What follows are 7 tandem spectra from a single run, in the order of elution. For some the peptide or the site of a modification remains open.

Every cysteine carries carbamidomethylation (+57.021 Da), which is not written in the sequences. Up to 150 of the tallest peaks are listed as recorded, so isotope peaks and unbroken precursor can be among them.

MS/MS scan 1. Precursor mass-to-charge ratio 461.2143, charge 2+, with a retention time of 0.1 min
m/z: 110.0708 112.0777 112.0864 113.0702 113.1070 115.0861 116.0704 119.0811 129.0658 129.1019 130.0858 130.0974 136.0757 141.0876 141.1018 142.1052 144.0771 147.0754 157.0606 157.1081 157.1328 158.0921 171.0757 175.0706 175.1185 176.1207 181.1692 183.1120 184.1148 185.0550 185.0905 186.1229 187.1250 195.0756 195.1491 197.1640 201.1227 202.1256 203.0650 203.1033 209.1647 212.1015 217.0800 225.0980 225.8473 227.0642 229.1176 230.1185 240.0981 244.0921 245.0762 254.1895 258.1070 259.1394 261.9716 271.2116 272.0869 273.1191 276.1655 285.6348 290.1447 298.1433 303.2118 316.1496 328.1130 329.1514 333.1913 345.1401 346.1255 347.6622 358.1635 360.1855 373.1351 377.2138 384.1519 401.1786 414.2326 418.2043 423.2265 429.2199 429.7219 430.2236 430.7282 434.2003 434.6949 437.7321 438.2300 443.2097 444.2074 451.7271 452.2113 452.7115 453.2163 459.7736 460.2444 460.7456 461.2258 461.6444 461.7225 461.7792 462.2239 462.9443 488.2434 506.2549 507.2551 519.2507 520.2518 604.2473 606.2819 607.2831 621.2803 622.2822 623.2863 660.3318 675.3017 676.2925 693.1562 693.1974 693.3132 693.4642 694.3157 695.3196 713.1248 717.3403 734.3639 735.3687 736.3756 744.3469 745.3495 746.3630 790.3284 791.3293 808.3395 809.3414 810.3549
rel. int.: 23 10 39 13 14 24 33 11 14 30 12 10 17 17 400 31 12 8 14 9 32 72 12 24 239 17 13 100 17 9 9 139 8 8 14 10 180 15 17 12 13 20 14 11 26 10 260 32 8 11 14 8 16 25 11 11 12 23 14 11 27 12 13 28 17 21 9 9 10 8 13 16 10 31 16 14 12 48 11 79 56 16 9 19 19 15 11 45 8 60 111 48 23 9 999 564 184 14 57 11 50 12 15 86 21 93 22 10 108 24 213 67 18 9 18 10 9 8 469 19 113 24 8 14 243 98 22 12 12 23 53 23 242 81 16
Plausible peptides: {"LDSSTQDR": "secure, 99%"}
Calculated monoisotopic mass: 920.4199 Da
Intensity explained: 36%
Stretches of unproven order: none
Peaks accounted for:
mz,ion
175.1185,y1
290.1447,y2
418.2043,y3
519.2507,y4
606.2819,y5
693.3132,y6
808.3395,y7
229.1176,b2
316.1496,b3
157.1081,y1-H2O
158.0921,y1-NH3
273.1191,y2-NH3
401.1786,y3-NH3
675.3017,y6-H2O
676.2925,y6-NH3
790.3284,y7-H2O
201.1227,a2
452.2113,parent-H2O^2
147.0754,internal SS-CO
157.0606,internal SS-H2O
175.0706,internal SS
185.0550,internal DS-H2O
203.0650,internal DS
244.0921,internal QD
345.1401,internal TQD
112.0864,Imm-R-NH3
176.1207,y1 13C
202.1256,a2 13C
230.1185,b2 13C
452.7115,parent-H2O^2 13C
453.2163,parent-H2O^2 13C2
520.2518,y4 13C
607.2831,y5 13C
694.3157,y6 13C
695.3196,y6 13C2
791.3293,y7-H2O 13C
809.3414,y7 13C

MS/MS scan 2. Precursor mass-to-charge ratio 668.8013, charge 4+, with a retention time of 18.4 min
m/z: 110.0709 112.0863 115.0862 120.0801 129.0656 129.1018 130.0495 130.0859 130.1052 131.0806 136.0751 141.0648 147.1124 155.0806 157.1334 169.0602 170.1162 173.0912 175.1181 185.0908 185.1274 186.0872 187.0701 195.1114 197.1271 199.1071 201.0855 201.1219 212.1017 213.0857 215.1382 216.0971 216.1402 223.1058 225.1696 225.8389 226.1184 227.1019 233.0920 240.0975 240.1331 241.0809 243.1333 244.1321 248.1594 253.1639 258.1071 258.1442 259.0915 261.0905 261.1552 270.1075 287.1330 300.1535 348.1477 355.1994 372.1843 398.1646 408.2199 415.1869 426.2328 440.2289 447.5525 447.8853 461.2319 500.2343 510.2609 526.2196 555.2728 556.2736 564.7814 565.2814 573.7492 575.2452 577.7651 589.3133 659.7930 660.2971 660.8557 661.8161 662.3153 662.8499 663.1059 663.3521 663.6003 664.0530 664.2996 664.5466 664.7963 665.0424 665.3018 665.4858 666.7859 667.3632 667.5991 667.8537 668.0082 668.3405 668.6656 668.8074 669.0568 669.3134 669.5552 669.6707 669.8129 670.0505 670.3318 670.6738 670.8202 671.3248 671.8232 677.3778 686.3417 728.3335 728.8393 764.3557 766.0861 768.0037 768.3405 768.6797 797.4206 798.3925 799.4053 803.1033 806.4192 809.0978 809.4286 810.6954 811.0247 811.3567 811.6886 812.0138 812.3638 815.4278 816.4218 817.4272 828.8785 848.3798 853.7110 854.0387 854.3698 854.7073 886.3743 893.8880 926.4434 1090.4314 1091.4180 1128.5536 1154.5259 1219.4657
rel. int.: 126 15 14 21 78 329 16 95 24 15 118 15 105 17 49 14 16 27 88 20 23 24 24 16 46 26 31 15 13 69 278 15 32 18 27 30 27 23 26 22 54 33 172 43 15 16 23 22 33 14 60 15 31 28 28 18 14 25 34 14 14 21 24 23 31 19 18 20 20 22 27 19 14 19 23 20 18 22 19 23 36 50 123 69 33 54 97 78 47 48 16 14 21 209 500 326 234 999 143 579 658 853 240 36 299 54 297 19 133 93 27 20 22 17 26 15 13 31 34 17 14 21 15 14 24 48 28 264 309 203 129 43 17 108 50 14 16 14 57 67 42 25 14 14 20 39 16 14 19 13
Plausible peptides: {"LEGAEEEKMEADPDGQQPEKAENK": "secure, 99%"}
Calculated monoisotopic mass: 2671.1919 Da
Intensity explained: 52%
Stretches of unproven order: E6-K8, M9-E10, P13-D14, G15-Q17, E19-K20, A21-E22
Peaks accounted for:
mz,ion
147.1124,y1
261.1552,y2
131.0806,y2^2
461.2319,y4
240.1331,y6^3
815.4278,y7
408.2199,y7^2
1128.5536,y10
564.7814,y10^2
447.5525,y12^3
728.3335,y13^2
893.8880,y16^2
768.0037,y20^3
810.6954,y22^3
853.7110,y23^3
243.1333,b2
300.1535,b3
500.2343,b5
573.7492,b10^2
666.7859,b12^2
129.1018,y1-H2O
130.0859,y1-NH3
244.1321,y2-NH3
372.1843,y3-H2O
797.4206,y7-H2O
798.3925,y7-NH3
926.4434,y8-NH3
556.2736,y10-NH3^2
661.8161,y12-H2O^2
662.3153,y12-NH3^2
215.1382,a2
664.2996,parent-H2O^4
664.5466,parent-NH3^4
668.8074,parent^4
129.0656,internal GA
169.0602,internal EG-H2O
173.0912,internal AE-CO
185.0908,internal DP-CO
186.0872,internal GQ
187.0701,internal EG
199.1071,internal PE-CO
201.0855,internal AE
213.0857,internal DP
226.1184,internal QP
227.1019,internal PE
240.0975,internal EGA-H2O
241.0809,internal EE-H2O
258.1071,internal EGA
258.1442,internal EK
259.0915,internal EE
261.0905,internal ME
270.1075,internal PDG
355.1994,internal PEK
398.1646,internal PDGQ
426.2328,internal PEKA
555.2728,internal PEKAE
130.1052,y1-H2O 13C
216.1402,a2 13C
447.8853,y12^3 13C
565.2814,y10^2 13C
664.7963,parent-NH3^4 13C
665.0424,parent-NH3^4 13C2
669.0568,parent^4 13C
669.3134,parent^4 13C2
728.8393,y13^2 13C
768.3405,y20^3 13C
768.6797,y20^3 13C2
811.0247,y22^3 13C
811.3567,y22^3 13C2
811.6886,y22^3 13C3
854.0387,y23^3 13C
854.3698,y23^3 13C2
854.7073,y23^3 13C3

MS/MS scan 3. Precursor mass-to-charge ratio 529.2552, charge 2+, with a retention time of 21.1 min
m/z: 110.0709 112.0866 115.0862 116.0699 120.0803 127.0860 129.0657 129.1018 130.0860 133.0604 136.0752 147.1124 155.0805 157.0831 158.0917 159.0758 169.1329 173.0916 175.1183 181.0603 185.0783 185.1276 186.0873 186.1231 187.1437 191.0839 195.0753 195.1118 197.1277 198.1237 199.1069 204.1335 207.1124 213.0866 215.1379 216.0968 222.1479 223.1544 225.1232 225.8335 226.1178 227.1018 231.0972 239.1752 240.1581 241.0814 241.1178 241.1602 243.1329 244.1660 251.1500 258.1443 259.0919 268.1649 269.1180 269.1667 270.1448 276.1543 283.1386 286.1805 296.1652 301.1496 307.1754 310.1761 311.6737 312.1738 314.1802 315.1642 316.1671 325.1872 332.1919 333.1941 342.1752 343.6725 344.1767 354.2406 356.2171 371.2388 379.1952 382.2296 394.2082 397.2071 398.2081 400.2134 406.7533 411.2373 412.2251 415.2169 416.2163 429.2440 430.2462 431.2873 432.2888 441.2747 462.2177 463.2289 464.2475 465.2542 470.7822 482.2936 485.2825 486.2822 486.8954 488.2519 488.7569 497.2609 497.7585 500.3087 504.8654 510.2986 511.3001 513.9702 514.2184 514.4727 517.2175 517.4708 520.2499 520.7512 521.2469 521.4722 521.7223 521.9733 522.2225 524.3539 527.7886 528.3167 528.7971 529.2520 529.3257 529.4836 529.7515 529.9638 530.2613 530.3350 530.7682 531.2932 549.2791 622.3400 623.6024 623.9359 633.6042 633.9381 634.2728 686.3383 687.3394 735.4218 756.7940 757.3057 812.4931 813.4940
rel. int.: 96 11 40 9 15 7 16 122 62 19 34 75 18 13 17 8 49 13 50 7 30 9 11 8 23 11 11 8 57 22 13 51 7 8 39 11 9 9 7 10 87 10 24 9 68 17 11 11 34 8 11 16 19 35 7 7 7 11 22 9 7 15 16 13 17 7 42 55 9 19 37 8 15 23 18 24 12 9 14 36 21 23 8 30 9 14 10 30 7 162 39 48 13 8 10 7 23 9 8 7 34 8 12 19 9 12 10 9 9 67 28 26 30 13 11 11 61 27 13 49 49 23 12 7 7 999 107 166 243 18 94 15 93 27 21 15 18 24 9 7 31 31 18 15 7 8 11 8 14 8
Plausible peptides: {"EELHNM[Oxidation]LR": "probable, 90%"}
Calculated monoisotopic mass: 1056.5022 Da
Intensity explained: 11%
Stretches of unproven order: N5-L7
Peaks accounted for:
mz,ion
175.1183,y1
549.2791,y4
686.3383,y5
343.6725,y5^2
400.2134,y6^2
259.0919,b2
158.0917,y1-NH3
371.2388,y3-CH4SO
485.2825,y4-CH4SO
622.3400,y5-CH4SO
311.6737,y5-CH4SO^2
735.4218,y6-CH4SO
241.0814,b2-H2O
231.0972,a2
497.2609,parent-CH4SO^2
520.2499,parent-H2O^2
110.0709,Imm-H
112.0866,Imm-R-NH3
312.1738,y5-CH4SO^2 13C
344.1767,y5^2 13C
486.2822,y4-CH4SO 13C
497.7585,parent-CH4SO^2 13C
520.7512,parent-H2O^2 13C
687.3394,y5 13C

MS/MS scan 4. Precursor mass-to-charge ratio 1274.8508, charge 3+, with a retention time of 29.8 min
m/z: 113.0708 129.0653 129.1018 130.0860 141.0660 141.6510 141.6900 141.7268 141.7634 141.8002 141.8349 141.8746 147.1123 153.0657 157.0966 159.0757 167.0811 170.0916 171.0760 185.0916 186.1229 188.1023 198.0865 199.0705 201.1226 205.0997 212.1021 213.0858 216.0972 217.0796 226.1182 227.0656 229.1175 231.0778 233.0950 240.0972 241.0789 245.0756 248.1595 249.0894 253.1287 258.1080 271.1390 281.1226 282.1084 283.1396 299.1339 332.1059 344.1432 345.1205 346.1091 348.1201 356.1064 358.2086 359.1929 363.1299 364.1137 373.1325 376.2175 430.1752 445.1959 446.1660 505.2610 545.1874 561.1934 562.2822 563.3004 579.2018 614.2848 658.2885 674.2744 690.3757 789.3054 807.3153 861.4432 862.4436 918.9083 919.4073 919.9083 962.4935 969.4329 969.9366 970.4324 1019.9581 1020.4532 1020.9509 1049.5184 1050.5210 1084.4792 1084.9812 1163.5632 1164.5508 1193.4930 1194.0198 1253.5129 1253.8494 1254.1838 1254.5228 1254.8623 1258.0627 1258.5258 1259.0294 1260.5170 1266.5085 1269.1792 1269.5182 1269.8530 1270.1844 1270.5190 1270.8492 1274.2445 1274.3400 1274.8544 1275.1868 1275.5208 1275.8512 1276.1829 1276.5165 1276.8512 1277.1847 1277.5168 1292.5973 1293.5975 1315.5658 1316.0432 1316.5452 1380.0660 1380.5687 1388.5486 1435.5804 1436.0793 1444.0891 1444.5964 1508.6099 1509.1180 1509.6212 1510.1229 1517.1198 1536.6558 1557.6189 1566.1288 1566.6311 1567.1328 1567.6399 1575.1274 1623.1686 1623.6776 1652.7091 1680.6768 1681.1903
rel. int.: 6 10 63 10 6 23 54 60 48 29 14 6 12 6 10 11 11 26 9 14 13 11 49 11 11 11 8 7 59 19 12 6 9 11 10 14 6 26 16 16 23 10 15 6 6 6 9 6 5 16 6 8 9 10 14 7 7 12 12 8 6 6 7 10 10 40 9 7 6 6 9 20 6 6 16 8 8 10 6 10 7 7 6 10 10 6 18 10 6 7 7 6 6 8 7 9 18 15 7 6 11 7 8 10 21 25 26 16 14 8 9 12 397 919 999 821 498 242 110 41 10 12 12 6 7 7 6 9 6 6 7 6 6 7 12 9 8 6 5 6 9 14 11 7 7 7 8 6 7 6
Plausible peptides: {"GGTM[Oxidation]TDLDEQEDESMETTGKDEDENSTGNKGEQTK": "secure, 99%"}
Calculated monoisotopic mass: 3821.5487 Da
Intensity explained: 70%
Stretches of unproven order: G1-T3, T5-D6, D12-M15, G19-D21, E22-D23, G28-N29
Peaks accounted for:
mz,ion
147.1123,y1
248.1595,y2
376.2175,y3
505.2610,y4
562.2822,y5
690.3757,y6
861.4432,y8
962.4935,y9
1049.5184,y10
1163.5632,y11
1292.5973,y12
1536.6558,y14
918.9083,y17^2
969.4329,y18^2
1019.9581,y19^2
1084.4792,y20^2
1315.5658,y24^2
1380.0660,y25^2
1444.0891,y26^2
1508.6099,y27^2
1566.1288,y28^2
216.0972,b3
363.1299,b4
579.2018,b6
807.3153,b8
129.1018,y1-H2O
130.0860,y1-NH3
358.2086,y3-H2O
359.1929,y3-NH3
1435.5804,y26-NH3^2
1557.6189,y28-NH3^2
198.0865,b3-H2O
299.1339,b4-CH4SO
345.1205,b4-H2O
446.1660,b5-H2O
561.1934,b6-H2O
674.2744,b7-H2O
789.3054,b8-H2O
188.1023,a3
1253.5129,parent-CH4SO^3
1269.1792,parent-NH3^3
1274.8544,parent^3
332.1059,internal DES
344.1432,internal DLD
348.1201,internal ESM
364.1137,internal M[Oxidation]TD
373.1325,internal DEQ
862.4436,y8 13C
919.4073,y17^2 13C
919.9083,y17^2 13C2
969.9366,y18^2 13C
970.4324,y18^2 13C2
1020.4532,y19^2 13C
1020.9509,y19^2 13C2
1050.5210,y10 13C
1084.9812,y20^2 13C
1253.8494,parent-CH4SO^3 13C
1254.1838,parent-CH4SO^3 13C2
1254.5228,parent-CH4SO^3 13C3
1269.5182,parent-NH3^3 13C
1269.8530,parent-NH3^3 13C2
1270.1844,parent-NH3^3 13C3
1275.1868,parent^3 13C
1275.5208,parent^3 13C2
1275.8512,parent^3 13C3
1293.5975,y12 13C
1380.5687,y25^2 13C
1436.0793,y26-NH3^2 13C
1444.5964,y26^2 13C
1509.1180,y27^2 13C
1509.6212,y27^2 13C2
1510.1229,y27^2 13C3
1566.6311,y28^2 13C
1567.1328,y28^2 13C2
1567.6399,y28^2 13C3

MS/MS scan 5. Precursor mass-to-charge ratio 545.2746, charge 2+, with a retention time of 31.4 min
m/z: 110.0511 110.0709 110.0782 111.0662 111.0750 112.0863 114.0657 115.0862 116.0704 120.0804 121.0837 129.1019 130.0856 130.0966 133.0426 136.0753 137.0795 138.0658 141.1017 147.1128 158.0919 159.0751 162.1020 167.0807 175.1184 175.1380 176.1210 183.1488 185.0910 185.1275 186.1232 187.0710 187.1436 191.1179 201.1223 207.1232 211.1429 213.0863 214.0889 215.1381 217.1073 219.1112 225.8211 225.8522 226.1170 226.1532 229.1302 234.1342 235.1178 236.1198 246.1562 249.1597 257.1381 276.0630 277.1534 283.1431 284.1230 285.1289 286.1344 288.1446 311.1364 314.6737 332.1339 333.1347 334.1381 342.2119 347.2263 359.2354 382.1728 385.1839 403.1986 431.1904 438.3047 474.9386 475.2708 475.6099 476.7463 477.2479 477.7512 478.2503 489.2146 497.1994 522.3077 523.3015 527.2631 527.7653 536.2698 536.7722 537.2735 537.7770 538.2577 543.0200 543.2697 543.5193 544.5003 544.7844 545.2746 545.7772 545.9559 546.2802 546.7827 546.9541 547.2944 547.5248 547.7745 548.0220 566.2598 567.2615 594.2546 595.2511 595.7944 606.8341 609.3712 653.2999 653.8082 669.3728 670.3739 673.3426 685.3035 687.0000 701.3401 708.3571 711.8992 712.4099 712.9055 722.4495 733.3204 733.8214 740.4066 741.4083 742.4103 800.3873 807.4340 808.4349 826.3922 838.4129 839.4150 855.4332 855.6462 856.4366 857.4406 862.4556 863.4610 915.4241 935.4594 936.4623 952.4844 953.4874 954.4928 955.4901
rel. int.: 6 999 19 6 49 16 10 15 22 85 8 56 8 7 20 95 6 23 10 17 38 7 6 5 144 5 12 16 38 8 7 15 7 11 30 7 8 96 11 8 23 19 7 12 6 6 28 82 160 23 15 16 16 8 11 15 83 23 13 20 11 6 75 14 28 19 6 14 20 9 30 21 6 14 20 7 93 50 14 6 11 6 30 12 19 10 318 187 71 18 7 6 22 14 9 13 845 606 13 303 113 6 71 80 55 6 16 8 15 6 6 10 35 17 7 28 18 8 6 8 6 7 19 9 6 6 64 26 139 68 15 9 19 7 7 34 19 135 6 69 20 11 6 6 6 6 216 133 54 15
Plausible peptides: {"HPDAFYLAR": "secure, 99%"}
Calculated monoisotopic mass: 1088.5403 Da
Intensity explained: 82%
Stretches of unproven order: none
Peaks accounted for:
mz,ion
175.1184,y1
246.1562,y2
359.2354,y3
522.3077,y4
669.3728,y5
740.4066,y6
855.4332,y7
952.4844,y8
476.7463,y8^2
235.1178,b2
915.4241,b8
158.0919,y1-NH3
229.1302,y2-NH3
342.2119,y3-NH3
838.4129,y7-NH3
935.4594,y8-NH3
217.1073,b2-H2O
332.1339,b3-H2O
826.3922,b7-H2O
207.1232,a2
536.2698,parent-H2O^2
545.2746,parent^2
159.0751,internal DA-CO
185.0910,internal PD-CO
185.1275,internal LA
187.0710,internal DA
191.1179,internal AF-CO
213.0863,internal PD
219.1112,internal AF
249.1597,internal YL-CO
277.1534,internal YL
283.1431,internal FY-CO
284.1230,internal PDA
311.1364,internal FY
334.1381,internal DAF
382.1728,internal AFY
431.1904,internal PDAF
497.1994,internal DAFY
594.2546,internal PDAFY
110.0709,Imm-H
112.0863,Imm-R-NH3
120.0804,Imm-F
136.0753,Imm-Y
111.0750,Imm-H 13C
121.0837,Imm-F 13C
137.0795,Imm-Y 13C
176.1210,y1 13C
214.0889,internal PD 13C
236.1198,b2 13C
285.1289,internal PDA 13C
333.1347,b3-H2O 13C
477.2479,y8^2 13C
477.7512,y8^2 13C2
478.2503,y8^2 13C3
536.7722,parent-H2O^2 13C
537.2735,parent-H2O^2 13C2
537.7770,parent-H2O^2 13C3
545.7772,parent^2 13C
546.2802,parent^2 13C2
546.7827,parent^2 13C3
670.3739,y5 13C
741.4083,y6 13C
742.4103,y6 13C2
839.4150,y7-NH3 13C
856.4366,y7 13C
857.4406,y7 13C2
936.4623,y8-NH3 13C
953.4874,y8 13C
954.4928,y8 13C2
955.4901,y8 13C3

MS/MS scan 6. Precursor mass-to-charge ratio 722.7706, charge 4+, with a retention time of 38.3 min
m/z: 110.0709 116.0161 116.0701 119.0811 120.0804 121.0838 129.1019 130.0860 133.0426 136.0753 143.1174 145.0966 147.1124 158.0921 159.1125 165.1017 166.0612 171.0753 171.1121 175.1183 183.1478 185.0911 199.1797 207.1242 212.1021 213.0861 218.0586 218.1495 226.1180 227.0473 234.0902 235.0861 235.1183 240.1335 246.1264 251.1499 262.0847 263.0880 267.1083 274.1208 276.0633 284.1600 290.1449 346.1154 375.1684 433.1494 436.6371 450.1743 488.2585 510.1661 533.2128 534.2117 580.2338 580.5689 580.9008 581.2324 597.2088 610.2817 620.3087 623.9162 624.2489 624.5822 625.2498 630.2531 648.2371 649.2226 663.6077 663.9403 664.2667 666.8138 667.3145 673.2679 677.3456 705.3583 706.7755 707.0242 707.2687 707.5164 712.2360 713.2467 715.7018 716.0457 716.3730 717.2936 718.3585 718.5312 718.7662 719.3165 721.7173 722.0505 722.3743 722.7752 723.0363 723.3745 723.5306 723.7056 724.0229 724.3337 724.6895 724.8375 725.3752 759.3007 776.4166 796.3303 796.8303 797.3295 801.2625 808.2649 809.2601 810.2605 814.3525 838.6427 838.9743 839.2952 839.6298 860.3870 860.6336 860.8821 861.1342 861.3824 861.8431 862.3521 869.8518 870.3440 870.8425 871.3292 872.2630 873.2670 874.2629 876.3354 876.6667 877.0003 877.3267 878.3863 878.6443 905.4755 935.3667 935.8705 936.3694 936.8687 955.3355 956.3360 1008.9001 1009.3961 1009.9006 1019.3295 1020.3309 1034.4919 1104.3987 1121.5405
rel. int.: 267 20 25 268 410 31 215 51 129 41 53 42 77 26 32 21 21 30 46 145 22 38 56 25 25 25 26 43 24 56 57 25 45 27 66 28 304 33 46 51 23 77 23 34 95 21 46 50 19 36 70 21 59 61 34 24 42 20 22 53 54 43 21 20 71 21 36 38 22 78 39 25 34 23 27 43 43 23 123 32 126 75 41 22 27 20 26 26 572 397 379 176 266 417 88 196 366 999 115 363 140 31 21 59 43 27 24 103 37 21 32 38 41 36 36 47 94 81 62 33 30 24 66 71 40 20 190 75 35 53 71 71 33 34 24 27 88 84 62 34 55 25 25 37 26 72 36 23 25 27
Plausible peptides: {"TCIICGQPHHEEEM[Oxidation]MFCDM[Oxidation]CDR": "favoured, 75%", "TCIICGQPHHEEEMM[Oxidation]FCDM[Oxidation]CDR": "outside chance, 20%"}
Peaks accounted for, taking the likeliest candidate:
mz,ion
175.1183,y1
290.1449,y2
450.1743,y3
597.2088,y4
712.2360,y5
872.2630,y6
436.6371,y6^2
1019.3295,y7
510.1661,y7^2
838.6427,y19^3
876.3354,y20^3
262.0847,b2
375.1684,b3
488.2585,b4
796.3303,b13^2
869.8518,b14^2
580.2338,b14^3
935.3667,b15^2
623.9162,b15^3
1008.9001,b16^2
158.0921,y1-NH3
433.1494,y3-NH3
533.2128,y4-CH4SO
648.2371,y5-CH4SO
808.2649,y6-CH4SO
955.3355,y7-CH4SO
234.0902,a2
706.7755,parent-CH4SO^4
722.7752,parent^4
346.1154,internal CGQ
759.3007,internal PHHEEE
110.0709,Imm-H
120.0804,Imm-F
133.0426,Imm-C(cam)
121.0838,Imm-F 13C
263.0880,b2 13C
534.2117,y4-CH4SO 13C
580.5689,b14^3 13C
580.9008,b14^3 13C2
581.2324,b14^3 13C3
624.2489,b15^3 13C
624.5822,b15^3 13C2
707.0242,parent-CH4SO^4 13C
707.2687,parent-CH4SO^4 13C2
707.5164,parent-CH4SO^4 13C3
796.8303,b13^2 13C
797.3295,b13^2 13C2
838.9743,y19^3 13C
873.2670,y6 13C
874.2629,y6 13C2
876.6667,y20^3 13C
877.0003,y20^3 13C2
935.8705,b15^2 13C
936.3694,b15^2 13C2
936.8687,b15^2 13C3
956.3360,y7-CH4SO 13C
1009.3961,b16^2 13C
1009.9006,b16^2 13C2
1020.3309,y7 13C

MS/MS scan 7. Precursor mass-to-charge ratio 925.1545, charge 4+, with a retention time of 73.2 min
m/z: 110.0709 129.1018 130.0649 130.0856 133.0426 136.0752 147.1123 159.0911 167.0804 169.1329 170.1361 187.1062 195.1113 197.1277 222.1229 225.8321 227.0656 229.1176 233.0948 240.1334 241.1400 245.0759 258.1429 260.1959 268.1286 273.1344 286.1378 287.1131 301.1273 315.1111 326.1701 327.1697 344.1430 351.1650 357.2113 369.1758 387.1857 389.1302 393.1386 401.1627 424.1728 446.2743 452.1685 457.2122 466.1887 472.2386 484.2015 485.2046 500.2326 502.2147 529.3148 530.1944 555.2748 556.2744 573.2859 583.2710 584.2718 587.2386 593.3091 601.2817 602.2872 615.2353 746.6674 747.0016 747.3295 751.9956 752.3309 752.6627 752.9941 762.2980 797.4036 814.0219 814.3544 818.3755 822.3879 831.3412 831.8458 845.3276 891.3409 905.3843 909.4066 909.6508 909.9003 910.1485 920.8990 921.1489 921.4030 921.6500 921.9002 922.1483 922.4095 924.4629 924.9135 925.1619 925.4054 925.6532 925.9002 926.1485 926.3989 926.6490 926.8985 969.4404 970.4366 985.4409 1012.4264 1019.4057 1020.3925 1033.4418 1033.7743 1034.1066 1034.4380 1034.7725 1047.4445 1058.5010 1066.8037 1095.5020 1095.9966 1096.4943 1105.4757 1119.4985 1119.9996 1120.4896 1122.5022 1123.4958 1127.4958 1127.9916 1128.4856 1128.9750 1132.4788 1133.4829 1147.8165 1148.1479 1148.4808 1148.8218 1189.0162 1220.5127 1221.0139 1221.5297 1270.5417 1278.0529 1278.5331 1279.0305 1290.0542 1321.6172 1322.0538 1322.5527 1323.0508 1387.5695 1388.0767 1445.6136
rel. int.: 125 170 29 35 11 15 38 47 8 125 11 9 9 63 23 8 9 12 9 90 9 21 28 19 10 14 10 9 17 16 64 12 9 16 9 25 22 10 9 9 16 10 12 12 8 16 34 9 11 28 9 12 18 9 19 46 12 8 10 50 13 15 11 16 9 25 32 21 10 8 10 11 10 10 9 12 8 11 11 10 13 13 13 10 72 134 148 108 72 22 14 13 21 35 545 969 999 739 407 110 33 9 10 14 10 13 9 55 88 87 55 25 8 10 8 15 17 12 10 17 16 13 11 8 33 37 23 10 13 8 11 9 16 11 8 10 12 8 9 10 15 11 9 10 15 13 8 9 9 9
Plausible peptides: {"EKEDVPVEMSNGEPGCHYFEQLHYNDM[Oxidation]WLK": "secure, 99%"}
Calculated monoisotopic mass: 3696.5960 Da
Intensity explained: 25%
Stretches of unproven order: E1-K2, P6-V7, E8-N11, G12-E13, P14-C16, H17-L22, N25-D26
Peaks accounted for:
mz,ion
147.1123,y1
260.1959,y2
446.2743,y3
593.3091,y4
822.3879,y6
985.4409,y7
1122.5022,y8
970.4366,y14^2
1127.4958,y17^2
751.9956,y17^3
1220.5127,y19^2
814.0219,y19^3
258.1429,b2
387.1857,b3
502.2147,b4
601.2817,b5
797.4036,b7
129.1018,y1-H2O
130.0856,y1-NH3
529.3148,y4-CH4SO
1058.5010,y8-CH4SO
1105.4757,y8-NH3
240.1334,b2-H2O
369.1758,b3-H2O
484.2015,b4-H2O
583.2710,b5-H2O
909.4066,b8-NH3
573.2859,a5
920.8990,parent-NH3^4
315.1111,internal PGC
326.1701,internal PVE
344.1430,internal EDV
393.1386,internal YND
452.1685,internal PGCH
457.2122,internal PVEM
472.2386,internal KEDV
530.1944,internal HYND
615.2353,internal PGCHY
762.2980,internal PGCHYF
110.0709,Imm-H
133.0426,Imm-C(cam)
136.0752,Imm-Y
159.0911,Imm-W
485.2046,b4-H2O 13C
584.2718,b5-H2O 13C
602.2872,b5 13C
752.3309,y17^3 13C
752.6627,y17^3 13C2
752.9941,y17^3 13C3
814.3544,y19^3 13C
921.1489,parent-NH3^4 13C
921.4030,parent-NH3^4 13C2
921.6500,parent-NH3^4 13C3
1123.4958,y8 13C
1127.9916,y17^2 13C
1128.4856,y17^2 13C2
1221.0139,y19^2 13C

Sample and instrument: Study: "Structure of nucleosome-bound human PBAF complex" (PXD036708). Derived from Homo sapiens. Structural study of the recombinant 13-subunit human PBAF chromatin remodeling complex bound to an in vitro acetylated nucleosome in the ADP-BeF3 state. Cross-linking mass spectrometry of the PBAF-nucleosome complex supported cryo-EM model building; the three runs are repeat injections of one cross-linked sample. Experimental condition: strain: Expi293F; material: purified recombinant PBAF complex bound to acetylated nucleosome; treatment: DSS cross-linking with ADP-BeF3. Cleaved with trypsin. Instrument: Q Exactive (fragmentation by HCD).